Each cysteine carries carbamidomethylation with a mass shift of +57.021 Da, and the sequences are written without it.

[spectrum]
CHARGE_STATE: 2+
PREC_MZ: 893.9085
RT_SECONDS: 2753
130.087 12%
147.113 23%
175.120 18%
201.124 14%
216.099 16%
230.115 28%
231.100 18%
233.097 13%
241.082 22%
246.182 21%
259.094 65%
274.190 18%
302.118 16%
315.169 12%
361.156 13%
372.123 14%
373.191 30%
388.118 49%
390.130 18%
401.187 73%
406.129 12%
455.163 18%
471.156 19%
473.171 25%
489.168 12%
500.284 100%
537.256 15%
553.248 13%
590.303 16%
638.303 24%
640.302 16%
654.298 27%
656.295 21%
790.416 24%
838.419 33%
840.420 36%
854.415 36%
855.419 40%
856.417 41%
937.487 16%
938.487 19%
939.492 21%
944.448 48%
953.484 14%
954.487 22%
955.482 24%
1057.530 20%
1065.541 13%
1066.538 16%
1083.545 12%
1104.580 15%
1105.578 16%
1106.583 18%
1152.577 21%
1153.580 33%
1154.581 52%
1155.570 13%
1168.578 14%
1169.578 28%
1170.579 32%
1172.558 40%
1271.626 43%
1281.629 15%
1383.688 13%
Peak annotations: {"y1-NH3": 130.087, "y1": 147.113, "a2": 231.100, "b2-H2O": 241.082, "y2": 246.182, "b2": 259.094, "internal-SQV": 315.169, "b3-H2O": 388.118, "b3": 406.129, "b4-H2O": 489.168, "y4": 537.256, "y5": 638.303, "y7": 838.419, "y8": 937.487, "y8+i": 938.487, "y8+2i": 939.492, "y9": 1065.541, "y9+i": 1066.538, "y10": 1152.577}
Top hit: EEM[Oxidation]TQSQVSITCMVK [good]; else EEMTQSQVSITCM[Oxidation]VK [speculative]
Mods: oxidation on M3
Intensity explained: 27%
Bond coverage: 10 of 14
Residues the ladder does not order: T4-Q5, S9-I10, C12-M13

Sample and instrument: Sample from Homo sapiens. enzyme=trypsin. The fragmentation method was HCD, and the measurements were made on Q Exactive.